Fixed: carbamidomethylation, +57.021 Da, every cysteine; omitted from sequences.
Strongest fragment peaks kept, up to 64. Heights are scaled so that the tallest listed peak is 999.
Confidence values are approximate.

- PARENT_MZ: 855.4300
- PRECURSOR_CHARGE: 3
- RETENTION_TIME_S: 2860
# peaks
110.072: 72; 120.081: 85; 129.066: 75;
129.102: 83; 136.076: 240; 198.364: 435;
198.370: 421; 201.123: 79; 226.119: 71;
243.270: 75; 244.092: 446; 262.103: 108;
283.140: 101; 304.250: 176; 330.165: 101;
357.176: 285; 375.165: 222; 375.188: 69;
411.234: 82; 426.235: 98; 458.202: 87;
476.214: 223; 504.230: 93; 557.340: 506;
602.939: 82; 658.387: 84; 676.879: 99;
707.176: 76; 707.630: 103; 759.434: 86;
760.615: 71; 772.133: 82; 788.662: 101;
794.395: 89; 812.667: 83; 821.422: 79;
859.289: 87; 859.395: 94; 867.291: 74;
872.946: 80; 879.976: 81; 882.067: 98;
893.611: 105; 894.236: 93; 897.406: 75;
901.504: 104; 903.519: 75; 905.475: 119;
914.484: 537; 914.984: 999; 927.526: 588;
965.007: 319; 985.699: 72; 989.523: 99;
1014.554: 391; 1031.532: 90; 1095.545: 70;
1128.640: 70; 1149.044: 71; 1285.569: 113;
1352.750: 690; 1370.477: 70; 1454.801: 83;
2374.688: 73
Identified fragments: y17(2+)+i 914.984 | y13 1352.750 | y9 927.526 | y17(2+) 914.484 | y5 557.340 | b3-H2O 244.092 | y10 1014.554 | y18(2+) 965.007 | b4-H2O 357.176 | imm(Y) 136.076 | int. TPYN 476.214 | int. PYN 375.165 | y17-H2O(2+) 905.475 | b3 262.103 | int. SLE 330.165 | int. PAN 283.140 | y13(2+) 676.879 | int. PQLS 426.235 | b5 504.230 | y7 759.434 | y6 658.387 | y1-H2O 129.102 | int. PANK 411.234 | int. SL 201.123 | int. PQ 226.119 | b4 375.188
Peptide matches:
  SSSLEMTPYNTPQLSPATTPANKK at M+1 (0.90)
Modified residues: none
Chemical formula: C110H179N29O39S
Calculated monoisotopic mass: 2562.2636 Da
Bond coverage: 11 of 23
Protein: GTPase-activating protein and VPS9 domain-containing protein 1 (GAPVD1, Q14C86)
Protein's organism: Homo sapiens
Measured neutral mass: 2563.268 Da (M+1 peak)
Order not fixed by the main ion series: P8-T11, P12-L14, P16-A17, P20-K24

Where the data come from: Origin (species): Homo sapiens. The proteins underwent trypsin digestion. The spectra were recorded with HCD fragmentation.